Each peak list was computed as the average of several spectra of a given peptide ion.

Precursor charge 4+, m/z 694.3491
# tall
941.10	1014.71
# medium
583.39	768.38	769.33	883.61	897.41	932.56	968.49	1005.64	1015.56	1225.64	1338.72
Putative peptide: DYVAGQIFDLADKLEQAEGQLAHSR
How sure: good, 90%
Monoisotopic mass: 2773.3671 Da
Explained intensity: 87%
Residues the ladder does not order: D1-I7, L10-K13, E15-Q16, G19-Q20, L21-R25
Assignments:
y5: 583.39
y7: 768.38
y7 isotope: 769.33
y16 2+: 883.61
y8: 897.41
y17 2+: 941.10
y9: 968.49
y18-H2O 2+: 1005.64
y18 2+: 1014.71
y11: 1225.64
y12: 1338.72

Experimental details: The analysed material came from Zea mays. Ions fragmented via HCD. MS2 resolution: low (0.5 m/z tolerance).